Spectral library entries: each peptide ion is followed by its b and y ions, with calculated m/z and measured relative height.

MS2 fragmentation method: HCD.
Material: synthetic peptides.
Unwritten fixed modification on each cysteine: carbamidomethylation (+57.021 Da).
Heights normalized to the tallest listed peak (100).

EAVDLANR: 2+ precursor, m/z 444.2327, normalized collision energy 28
175.119 6 y1
201.087 23 b2
237.145 1 y4^2
289.162 13 y2
300.155 1 b3
344.193 5 y6^2
360.199 58 y3
473.283 45 y4
588.310 100 y5
687.378 33 y6
758.416 5 y7

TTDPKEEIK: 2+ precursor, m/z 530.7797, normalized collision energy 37
147.113 82 y1
203.103 25 b2
260.197 22 y2
318.130 11 b3
372.219 100 y6^2
389.239 12 y3
415.182 15 b4
429.732 5 y7^2
480.256 7 y8^2
518.282 27 y4
646.377 21 y5
672.320 7 b6
743.430 100 y6
801.362 20 b7
858.457 16 y7
914.447 6 b8
959.504 4 y8

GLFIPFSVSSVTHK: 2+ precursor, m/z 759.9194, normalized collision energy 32
147.113 2 y1
171.113 9 b2
284.172 2 y2
318.181 68 b3
385.219 5 y3
431.265 4 b4
484.288 2 y4
544.790 23 y10^2
571.320 3 y5
601.332 3 y11^2
658.352 9 y6
757.420 3 y7
844.452 12 y8
991.521 5 y9
1088.573 100 y10
1201.658 5 y11
1348.726 2 y12

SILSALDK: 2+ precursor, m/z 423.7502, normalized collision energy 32
147.113 10 y1
201.123 38 b2
262.140 36 y2
314.207 1 b3
375.224 17 y3
446.261 17 y4
533.293 45 y5
646.377 100 y6
759.461 1 y7

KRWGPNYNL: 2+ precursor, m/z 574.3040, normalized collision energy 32
132.102 27 y1
246.145 37 y2
285.203 29 b2
370.204 29 b6^2
451.735 60 b7^2
471.283 11 b3
508.757 94 b8^2
528.304 32 b4
620.304 8 y5
625.357 12 b5
739.400 100 b6
902.463 70 b7
1016.506 33 b8
1019.506 12 y8

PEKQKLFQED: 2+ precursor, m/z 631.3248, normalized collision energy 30
134.045 45 y1
227.103 84 b2
263.087 14 y2
355.198 44 b3
391.146 32 y3
483.256 31 b4
500.285 66 b8^2
518.277 48 y8^2
538.214 25 y4
564.806 100 b9^2
582.798 24 y9^2
724.435 36 b6
779.393 33 y6
871.504 33 b7
907.452 21 y7
999.562 14 b8
1035.547 66 y8
1164.589 27 y9

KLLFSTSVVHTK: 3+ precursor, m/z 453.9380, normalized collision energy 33
147.113 10 y1
193.113 10 y3^2
242.186 10 b2
242.648 15 y4^2
248.160 45 y2
292.182 16 y5^2
295.189 2 b5^2
335.698 18 y6^2
355.270 32 b3
385.219 92 y3
386.222 22 y7^2
429.738 4 y8^2
484.288 100 y4
502.339 38 b4
503.272 3 y9^2
583.356 48 y5
589.371 20 b5
616.356 1 y11^2
670.388 68 y6
690.419 9 b6
771.436 15 y7
777.451 13 b7
858.468 18 y8
876.519 3 b8
975.587 2 b9
1005.536 7 y9

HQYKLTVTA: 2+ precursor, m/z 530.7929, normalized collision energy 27
191.103 100 y2
266.125 55 b2
290.171 8 y3
386.211 23 b6^2
391.219 4 y4
429.188 12 b3
435.745 71 b7^2
462.263 5 y8^2
486.269 64 b8^2
557.283 16 b4
632.398 8 y6
670.367 19 b5
771.415 36 b6
795.461 70 y7
870.483 54 b7
923.520 51 y8

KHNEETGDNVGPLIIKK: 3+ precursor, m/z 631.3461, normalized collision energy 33
147.113 26 y1
266.161 20 b2
275.208 51 y2
319.648 3 b5^2
356.260 29 y6^2
370.172 8 b6^2
380.204 8 b3
384.771 34 y7^2
388.292 46 y3
398.683 7 b7^2
434.305 4 y8^2
456.196 46 b8^2
491.326 2 y9^2
501.376 27 y4
509.247 9 b4
513.218 65 b9^2
562.752 8 b10^2
577.351 1 y11^2
591.263 8 b11^2
614.460 14 y5
627.874 1 y12^2
638.289 14 b5
639.789 5 b12^2
696.331 3 b13^2
711.513 39 y6
739.337 8 b6
752.873 2 b14^2
768.534 100 y7
796.358 6 b7
813.938 2 y15^2
867.603 11 y8
882.468 4 y16^2
911.385 24 b8
981.646 4 y9
1025.428 36 b9
1124.497 5 b10
1153.694 2 y11
1181.518 4 b11
1254.742 1 y12

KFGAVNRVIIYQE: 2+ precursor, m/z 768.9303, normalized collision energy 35
148.060 15 y1
276.119 35 y2
276.171 19 b2
333.192 4 b3
387.224 15 b7^2
404.229 4 b4
436.759 21 b8^2
439.182 17 y3
493.301 63 b9^2
503.298 4 b5
549.843 38 b10^2
631.374 17 b11^2
695.404 12 b12^2
773.442 15 b7
872.510 19 b8
920.520 4 y7
985.594 44 b9
1034.563 21 y8
1098.678 54 b10
1133.631 29 y9
1204.668 8 y10
1261.690 100 y11
1408.758 42 y12

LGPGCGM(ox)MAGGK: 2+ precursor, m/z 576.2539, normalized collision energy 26
147.113 4 y1
171.113 2 b2
261.156 4 y3
332.193 2 y4
485.218 1 b5
491.201 100 y10^2
519.712 31 y11^2
667.290 7 y7
820.315 2 b8
827.321 3 y8
884.342 7 y9
981.395 4 y10

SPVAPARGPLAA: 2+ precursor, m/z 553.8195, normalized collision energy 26
161.092 3 y2
185.092 13 b2
284.160 30 b3
355.198 44 b4
376.724 10 y8^2
412.243 3 y9^2
417.235 1 b9^2
428.250 1 y5
461.777 1 y10^2
473.777 9 b10^2
509.296 14 b11^2
510.303 12 y11^2
584.352 1 y6
655.389 2 y7
679.389 2 b7
736.410 1 b8
752.441 100 y8
823.478 42 y9
922.547 17 y10
946.547 4 b10